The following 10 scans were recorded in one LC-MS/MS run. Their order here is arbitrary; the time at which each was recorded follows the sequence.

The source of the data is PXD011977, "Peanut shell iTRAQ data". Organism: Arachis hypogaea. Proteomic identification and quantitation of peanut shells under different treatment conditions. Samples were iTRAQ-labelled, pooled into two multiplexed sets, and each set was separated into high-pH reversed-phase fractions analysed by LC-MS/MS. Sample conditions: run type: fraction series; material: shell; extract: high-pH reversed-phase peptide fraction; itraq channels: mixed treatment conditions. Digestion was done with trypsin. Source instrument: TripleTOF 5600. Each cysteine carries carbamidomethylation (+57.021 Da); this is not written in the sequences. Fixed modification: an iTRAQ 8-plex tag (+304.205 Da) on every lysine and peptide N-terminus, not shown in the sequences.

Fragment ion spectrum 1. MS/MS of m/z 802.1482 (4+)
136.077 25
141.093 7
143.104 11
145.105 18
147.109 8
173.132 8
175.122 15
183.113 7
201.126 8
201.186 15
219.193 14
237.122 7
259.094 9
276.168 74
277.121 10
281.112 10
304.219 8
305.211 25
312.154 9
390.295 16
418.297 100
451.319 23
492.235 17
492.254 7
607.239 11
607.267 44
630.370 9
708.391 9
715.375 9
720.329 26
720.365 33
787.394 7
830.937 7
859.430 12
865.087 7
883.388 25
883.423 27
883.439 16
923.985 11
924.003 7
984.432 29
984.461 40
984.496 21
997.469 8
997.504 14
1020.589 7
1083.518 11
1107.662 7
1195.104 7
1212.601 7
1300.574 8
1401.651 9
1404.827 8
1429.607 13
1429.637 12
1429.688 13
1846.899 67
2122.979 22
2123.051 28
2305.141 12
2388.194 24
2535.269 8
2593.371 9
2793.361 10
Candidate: IPDSFRPPSNTGSGEFEVTYLDTDTR
Est. probability: 99%
Other candidates: none
Interpreted peaks:
- 136.077: Imm-Y
- 175.122: y1
- 183.113: int. VT-H2O
- 201.126: int. VT
- 276.168: y2
- 277.121: int. EF
- 305.211: intact tag
- 390.295: a1
- 418.297: b1
- 492.235: y4
- 607.267: y5
- 630.370: b3
- 708.391: b10^2
- 720.365: y6
- 830.937: b13^2
- 859.430: b14^2
- 883.423: y7
- 984.461: y8
- 997.504: b16^2
- 1020.589: b6
- 1083.518: y9
- 1846.899: b15
- 2123.051: b17
- 2305.141: b19-H2O
Elution time: 34.8 minutes

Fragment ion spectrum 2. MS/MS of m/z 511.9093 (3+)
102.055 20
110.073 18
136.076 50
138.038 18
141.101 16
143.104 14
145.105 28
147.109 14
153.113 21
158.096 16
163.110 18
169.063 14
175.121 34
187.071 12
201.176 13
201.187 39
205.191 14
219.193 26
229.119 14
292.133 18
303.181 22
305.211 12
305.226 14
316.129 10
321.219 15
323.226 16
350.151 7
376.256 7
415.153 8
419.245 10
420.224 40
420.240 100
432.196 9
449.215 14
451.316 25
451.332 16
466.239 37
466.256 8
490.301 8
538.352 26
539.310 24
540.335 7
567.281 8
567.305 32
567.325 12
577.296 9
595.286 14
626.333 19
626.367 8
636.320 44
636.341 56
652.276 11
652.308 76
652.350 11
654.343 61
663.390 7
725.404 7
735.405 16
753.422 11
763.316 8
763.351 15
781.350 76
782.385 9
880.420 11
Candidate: DFSVEGEYQR
Est. probability: 99%
Other candidates: none
Interpreted peaks:
- 102.055: Imm-E
- 136.076: Imm-Y
- 169.063: int. EG-H2O
- 175.121: y1
- 187.071: int. EG
- 229.119: int. VE
- 292.133: int. YQ
- 303.181: y2
- 420.240: b1
- 432.196: y7-NH3^2
- 449.215: y3-NH3
- 466.239: y3
- 539.310: a2
- 567.305: b2
- 595.286: y4
- 626.333: a3
- 636.320: b3-H2O
- 652.308: y5
- 654.343: b3
- 735.405: b4-H2O
- 753.422: b4
- 763.351: y6-H2O
- 781.350: y6
- 880.420: y7
Elution time: 13.3 minutes

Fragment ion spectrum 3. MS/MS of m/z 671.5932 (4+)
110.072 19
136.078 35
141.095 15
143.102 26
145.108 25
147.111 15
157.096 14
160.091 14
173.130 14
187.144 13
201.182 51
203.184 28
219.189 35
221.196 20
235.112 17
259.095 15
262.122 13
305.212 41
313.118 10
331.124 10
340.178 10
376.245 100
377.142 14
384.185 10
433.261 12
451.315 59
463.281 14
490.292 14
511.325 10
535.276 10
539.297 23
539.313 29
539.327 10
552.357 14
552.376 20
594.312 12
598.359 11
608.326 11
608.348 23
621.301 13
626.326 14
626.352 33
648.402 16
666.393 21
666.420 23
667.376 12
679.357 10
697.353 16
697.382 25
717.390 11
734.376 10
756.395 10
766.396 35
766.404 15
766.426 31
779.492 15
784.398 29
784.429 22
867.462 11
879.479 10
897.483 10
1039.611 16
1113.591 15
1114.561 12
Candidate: AYSASLTDFGGVGDGTTLNTK
Est. probability: 99%
Other candidates: none
Interpreted peaks:
- 136.078: Imm-Y
- 305.212: intact tag
- 331.124: int. GDGT
- 376.245: b1
- 451.315: y1
- 511.325: a2
- 539.313: b2
- 552.357: y2
- 598.359: a3
- 608.326: b3-H2O
- 626.352: b3
- 648.402: y3-H2O
- 666.420: y3
- 697.382: b4
- 766.404: b5-H2O
- 779.492: y4
- 784.429: b5
- 879.479: b6-H2O
- 897.483: b6
- 1113.591: b8
Elution time: 29.3 minutes

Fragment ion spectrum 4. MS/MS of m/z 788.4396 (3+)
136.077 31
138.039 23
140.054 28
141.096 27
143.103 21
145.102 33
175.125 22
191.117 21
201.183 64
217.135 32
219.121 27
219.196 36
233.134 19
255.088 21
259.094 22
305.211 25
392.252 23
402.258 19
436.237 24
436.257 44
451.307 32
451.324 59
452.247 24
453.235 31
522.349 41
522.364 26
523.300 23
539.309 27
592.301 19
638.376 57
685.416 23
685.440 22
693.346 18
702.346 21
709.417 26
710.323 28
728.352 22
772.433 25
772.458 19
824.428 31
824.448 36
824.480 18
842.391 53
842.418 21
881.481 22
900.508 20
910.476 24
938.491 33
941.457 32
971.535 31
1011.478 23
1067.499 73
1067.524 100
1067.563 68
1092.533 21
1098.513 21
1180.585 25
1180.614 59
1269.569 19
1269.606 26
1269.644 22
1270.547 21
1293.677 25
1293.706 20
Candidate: SFVADGGELLVAQSYAK
Est. probability: 99%
Other candidates: none
Interpreted peaks:
- 136.077: Imm-Y
- 305.211: intact tag
- 392.252: b1
- 451.324: y1
- 522.349: y2
- 539.309: b2
- 638.376: b3
- 685.416: y3
- 709.417: b4
- 772.458: y4
- 824.448: b5
- 881.481: b6
- 900.508: y5
- 938.491: b7
- 971.535: y6
- 1067.524: b8
- 1180.614: b9
- 1293.706: b10
Elution time: 34.6 minutes

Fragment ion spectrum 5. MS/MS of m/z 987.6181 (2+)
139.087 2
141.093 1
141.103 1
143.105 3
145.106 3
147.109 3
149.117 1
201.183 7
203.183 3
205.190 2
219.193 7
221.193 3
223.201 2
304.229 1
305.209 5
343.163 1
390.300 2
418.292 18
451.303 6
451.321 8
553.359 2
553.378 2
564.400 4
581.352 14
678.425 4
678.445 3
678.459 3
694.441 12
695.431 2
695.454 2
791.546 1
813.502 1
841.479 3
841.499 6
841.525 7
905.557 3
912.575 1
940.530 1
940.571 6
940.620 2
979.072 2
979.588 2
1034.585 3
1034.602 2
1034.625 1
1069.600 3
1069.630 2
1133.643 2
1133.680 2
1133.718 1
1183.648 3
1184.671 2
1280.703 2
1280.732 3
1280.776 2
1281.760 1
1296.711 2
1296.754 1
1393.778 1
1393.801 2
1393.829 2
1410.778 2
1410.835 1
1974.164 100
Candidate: LYLFVENINLK
Est. probability: 99%
Other candidates: none
Interpreted peaks:
- 305.209: intact tag
- 390.300: a1
- 418.292: b1
- 451.321: y1
- 553.359: a2
- 564.400: y2
- 581.352: b2
- 678.445: y3
- 694.441: b3
- 841.525: b4
- 905.557: y5
- 940.571: b5
- 979.072: precursor-NH3^2
- 1034.625: y6
- 1069.630: b6
- 1133.680: y7
- 1183.648: b7
- 1280.732: y8
- 1296.754: b8
- 1393.778: b9-NH3
- 1393.829: y9
- 1410.778: b9
Elution time: 55.5 minutes

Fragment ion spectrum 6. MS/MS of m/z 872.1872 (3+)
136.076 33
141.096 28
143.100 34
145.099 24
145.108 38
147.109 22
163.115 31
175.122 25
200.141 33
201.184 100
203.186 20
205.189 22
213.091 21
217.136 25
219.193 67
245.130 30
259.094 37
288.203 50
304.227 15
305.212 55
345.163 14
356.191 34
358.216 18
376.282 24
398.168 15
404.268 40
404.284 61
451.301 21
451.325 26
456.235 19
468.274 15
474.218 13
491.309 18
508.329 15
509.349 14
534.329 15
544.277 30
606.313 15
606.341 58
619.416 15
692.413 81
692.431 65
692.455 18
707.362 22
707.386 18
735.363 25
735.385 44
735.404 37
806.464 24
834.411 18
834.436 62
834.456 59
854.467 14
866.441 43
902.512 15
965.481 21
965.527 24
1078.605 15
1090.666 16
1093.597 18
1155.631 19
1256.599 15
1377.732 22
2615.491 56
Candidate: VSDEVPFLADLKPSGK
Est. probability: 99%
Other candidates: none
Interpreted peaks:
- 305.212: intact tag
- 358.216: int. PFL
- 376.282: a1
- 404.284: b1
- 451.325: y1
- 491.309: b2
- 544.277: int. PFLAD
- 606.341: b3
- 619.416: y6^2
- 692.431: y4
- 735.385: b4
- 806.464: a5
- 834.456: b5
- 1377.732: b10
Elution time: 35.0 minutes

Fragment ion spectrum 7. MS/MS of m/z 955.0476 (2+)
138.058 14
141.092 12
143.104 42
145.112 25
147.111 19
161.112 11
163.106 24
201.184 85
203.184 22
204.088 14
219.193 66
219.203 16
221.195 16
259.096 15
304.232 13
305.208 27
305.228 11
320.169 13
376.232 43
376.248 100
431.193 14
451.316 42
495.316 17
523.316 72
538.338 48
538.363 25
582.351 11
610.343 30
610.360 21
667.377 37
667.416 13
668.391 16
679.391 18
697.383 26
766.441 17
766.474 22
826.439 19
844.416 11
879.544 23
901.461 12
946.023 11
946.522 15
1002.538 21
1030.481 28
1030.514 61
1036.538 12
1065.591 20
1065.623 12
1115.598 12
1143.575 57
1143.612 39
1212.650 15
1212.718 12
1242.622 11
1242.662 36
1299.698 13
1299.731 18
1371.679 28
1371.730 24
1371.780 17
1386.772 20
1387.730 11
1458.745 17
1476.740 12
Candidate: AFSSFGEIVESK
Est. probability: 99%
Other candidates: none
Interpreted peaks:
- 376.248: b1
- 451.316: y1
- 495.316: a2
- 523.316: b2
- 582.351: a3
- 610.343: b3
- 697.383: b4
- 766.474: y4
- 826.439: b5-H2O
- 879.544: y5
- 901.461: b6
- 946.023: precursor-H2O^2
- 946.522: precursor-NH3^2
- 1030.514: b7
- 1065.623: y7
- 1115.598: a8
- 1143.612: b8
- 1242.662: b9
- 1299.698: y9
- 1371.730: b10
- 1458.745: b11
Elution time: 35.3 minutes

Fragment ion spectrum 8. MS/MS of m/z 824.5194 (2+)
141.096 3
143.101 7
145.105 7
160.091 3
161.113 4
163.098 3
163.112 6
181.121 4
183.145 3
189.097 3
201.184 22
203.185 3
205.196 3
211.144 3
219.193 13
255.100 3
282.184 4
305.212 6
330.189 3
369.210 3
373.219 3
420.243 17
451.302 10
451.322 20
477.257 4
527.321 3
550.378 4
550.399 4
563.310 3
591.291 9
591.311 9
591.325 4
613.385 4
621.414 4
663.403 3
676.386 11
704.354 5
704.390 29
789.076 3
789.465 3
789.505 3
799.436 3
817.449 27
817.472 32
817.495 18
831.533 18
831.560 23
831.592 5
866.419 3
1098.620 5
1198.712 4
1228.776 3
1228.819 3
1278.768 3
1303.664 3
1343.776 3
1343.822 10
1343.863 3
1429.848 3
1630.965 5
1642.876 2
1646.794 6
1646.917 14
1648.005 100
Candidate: DGNLIPLAVK
Est. probability: 99%
Other candidates: none
Interpreted peaks:
- 282.184: int. PLA
- 305.212: intact tag
- 420.243: b1
- 451.322: y1
- 477.257: b2
- 550.378: y2
- 563.310: a3
- 591.311: b3
- 621.414: y3
- 704.390: b4
- 817.472: b5
- 831.560: y5
- 1228.776: y9
Elution time: 24.5 minutes

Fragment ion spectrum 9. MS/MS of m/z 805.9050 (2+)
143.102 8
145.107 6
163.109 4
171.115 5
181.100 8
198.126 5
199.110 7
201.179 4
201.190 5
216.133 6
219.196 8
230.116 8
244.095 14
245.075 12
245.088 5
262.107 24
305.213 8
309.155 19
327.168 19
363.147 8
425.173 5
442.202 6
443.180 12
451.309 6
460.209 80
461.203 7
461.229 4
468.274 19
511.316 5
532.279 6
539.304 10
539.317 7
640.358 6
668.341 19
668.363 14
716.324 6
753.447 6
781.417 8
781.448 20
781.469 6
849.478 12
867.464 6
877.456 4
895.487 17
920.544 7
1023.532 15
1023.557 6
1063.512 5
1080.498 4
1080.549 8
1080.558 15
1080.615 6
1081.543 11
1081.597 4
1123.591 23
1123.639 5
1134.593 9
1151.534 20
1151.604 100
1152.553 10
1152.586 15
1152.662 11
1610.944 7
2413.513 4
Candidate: YAELNQGAPTQD
Est. probability: 99%
Other candidates: none
Interpreted peaks:
- 171.115: int. PT-CO
- 181.100: int. PT-H2O
- 199.110: int. PT
- 230.116: int. TQ
- 244.095: y2-H2O
- 245.075: y2-NH3
- 262.107: y2
- 305.213: intact tag
- 309.155: int. PTQ-H2O
- 327.168: int. PTQ
- 363.147: y3
- 442.202: y4-H2O
- 443.180: y4-NH3
- 460.209: y4
- 468.274: b1
- 511.316: a2
- 539.317: b2
- 640.358: a3
- 668.363: b3
- 716.324: y7
- 753.447: a4
- 781.448: b4
- 877.456: b5-H2O
- 895.487: b5
- 1023.532: b6
- 1080.558: b7
- 1134.593: b8-NH3
- 1151.604: b8
Elution time: 13.9 minutes

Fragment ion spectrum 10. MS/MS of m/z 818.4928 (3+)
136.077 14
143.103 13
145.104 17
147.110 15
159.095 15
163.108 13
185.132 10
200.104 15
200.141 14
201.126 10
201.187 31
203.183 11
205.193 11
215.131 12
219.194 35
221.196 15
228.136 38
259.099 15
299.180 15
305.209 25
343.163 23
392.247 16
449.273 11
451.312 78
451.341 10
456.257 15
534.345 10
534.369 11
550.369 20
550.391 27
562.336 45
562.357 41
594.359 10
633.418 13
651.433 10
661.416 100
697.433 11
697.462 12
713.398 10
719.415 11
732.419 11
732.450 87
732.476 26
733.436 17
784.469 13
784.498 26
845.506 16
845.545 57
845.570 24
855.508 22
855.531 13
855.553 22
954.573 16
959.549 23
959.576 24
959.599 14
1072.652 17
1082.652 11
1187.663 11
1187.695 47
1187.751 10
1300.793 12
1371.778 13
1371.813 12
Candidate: SGLVALNLDLAQVASFVK
Est. probability: 99%
Other candidates: none
Interpreted peaks:
- 200.104: int. AQ
- 200.141: int. LN-CO
- 228.136: int. LN
- 343.163: int. NLD
- 392.247: b1
- 449.273: b2
- 451.312: y1
- 534.345: a3
- 550.391: y2
- 562.357: b3
- 661.416: b4
- 697.462: y3
- 732.450: b5
- 784.498: y4
- 845.545: b6
- 855.531: y5
- 954.573: y6
- 959.576: b7
- 1072.652: b8
- 1082.652: y7
- 1187.695: b9
- 1300.793: b10
- 1371.813: b11
Elution time: 56.5 minutes